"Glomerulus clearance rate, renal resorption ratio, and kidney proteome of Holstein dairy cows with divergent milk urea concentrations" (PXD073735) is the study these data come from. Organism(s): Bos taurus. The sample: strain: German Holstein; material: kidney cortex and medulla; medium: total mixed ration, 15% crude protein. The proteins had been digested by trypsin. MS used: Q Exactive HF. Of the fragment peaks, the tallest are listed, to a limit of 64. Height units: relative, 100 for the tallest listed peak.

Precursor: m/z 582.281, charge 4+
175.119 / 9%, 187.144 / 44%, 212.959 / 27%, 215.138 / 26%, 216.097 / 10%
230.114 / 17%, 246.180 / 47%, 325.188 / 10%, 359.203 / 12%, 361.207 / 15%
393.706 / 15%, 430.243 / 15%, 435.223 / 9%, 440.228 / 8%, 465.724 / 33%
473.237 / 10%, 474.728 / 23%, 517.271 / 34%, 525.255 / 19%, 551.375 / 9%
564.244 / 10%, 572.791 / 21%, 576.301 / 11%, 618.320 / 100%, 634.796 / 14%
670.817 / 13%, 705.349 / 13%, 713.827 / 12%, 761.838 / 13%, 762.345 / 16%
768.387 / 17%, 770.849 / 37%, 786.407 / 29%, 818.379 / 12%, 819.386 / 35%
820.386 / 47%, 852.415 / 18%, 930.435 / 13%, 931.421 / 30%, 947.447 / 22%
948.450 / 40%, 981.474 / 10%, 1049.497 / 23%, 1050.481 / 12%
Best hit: KEHASIDAQSGSGASNPATSASPR - 90%
Modifications: none | Bond coverage: 10 of 23 | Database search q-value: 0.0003 | Residues the ladder does not order: K1-A8, Q9-G13, A14-S15, S22-P23
Ion assignments:
| m/z | ion |
|---|---|
| 175.119 | y1 |
| 359.203 | y3 |
| 430.243 | y4 |
| 517.271 | y5 |
| 618.320 | y6 |
| 786.407 | y8 |
| 393.706 | y8++ |
| 852.415 | b8 |
| 634.796 | b13++ |
| 713.827 | b15++ |
| 770.849 | b16++ |
| 819.386 | b17++ |
| 768.387 | y8-H2O |
| 1049.497 | b10-H2O |
| 1050.481 | b10-NH3 |
| 525.255 | b10-H2O++ |
| 761.838 | b16-H2O++ |
| 762.345 | b16-NH3++ |
| 216.097 | int(QS) |